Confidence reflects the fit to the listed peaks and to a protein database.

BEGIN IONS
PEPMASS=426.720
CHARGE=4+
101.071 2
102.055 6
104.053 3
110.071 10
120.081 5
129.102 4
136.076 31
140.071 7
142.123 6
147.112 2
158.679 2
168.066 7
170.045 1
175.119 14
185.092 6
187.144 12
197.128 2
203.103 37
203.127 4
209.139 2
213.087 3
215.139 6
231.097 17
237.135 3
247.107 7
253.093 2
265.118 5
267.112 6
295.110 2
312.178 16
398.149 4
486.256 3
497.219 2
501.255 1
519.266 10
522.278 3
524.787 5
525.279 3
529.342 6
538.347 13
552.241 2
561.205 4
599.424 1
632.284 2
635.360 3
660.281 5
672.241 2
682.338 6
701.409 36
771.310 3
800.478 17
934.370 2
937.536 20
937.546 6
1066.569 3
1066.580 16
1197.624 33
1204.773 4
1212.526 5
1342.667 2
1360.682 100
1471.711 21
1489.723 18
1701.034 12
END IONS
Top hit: ITEYMEHVYLIHR
Estimated probability: 0.99
PTMs: none; Chemical formula: C78H118N20O21S; Theoretical neutral mass: 1702.8501 Da; Protein match: Oxysterol-binding protein-related protein 2 (OSBPL2, Q9H1P3); Taxon: Homo sapiens; Residues the ladder does not order: I1-T2
Marked peaks: 1360.682 -> y10; 203.103 -> int TE-CO; 701.409 -> y5; 1197.624 -> y9; 136.076 -> imm. Y; 1471.711 -> y11-H2O; 937.536 -> y7; 1489.723 -> y11; 800.478 -> y6; 231.097 -> int TE; 1066.580 -> y8; 312.178 -> y2; 175.119 -> y1; 538.347 -> y4; 187.144 -> a2; 110.071 -> imm. H; 215.139 -> b2; 102.055 -> imm. E; 524.787 -> y8-H2O(2+); 398.149 -> int MEH; 213.087 -> int TE-H2O; 104.053 -> imm. M; 237.135 -> int HV; 525.279 -> y8-NH3(2+); 1342.667 -> y10-H2O; 209.139 -> int HV-CO; 295.110 -> int YM; 197.128 -> b2-H2O; 497.219 -> int MEHV

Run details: The specimen is from Homo sapiens. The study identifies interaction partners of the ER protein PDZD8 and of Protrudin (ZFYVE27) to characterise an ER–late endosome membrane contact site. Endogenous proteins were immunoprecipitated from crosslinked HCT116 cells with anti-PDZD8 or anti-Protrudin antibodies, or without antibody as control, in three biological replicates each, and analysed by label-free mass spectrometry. Conditions of this sample: strain: HCT116; material: cells; treatment: DSP crosslinking; extract: immunoprecipitation, on-bead tryptic digest. Cleaved with trypsin. Spectra were acquired on Q Exactive Plus. Fragments with a clear isotope pattern were recalculated as singly charged ions.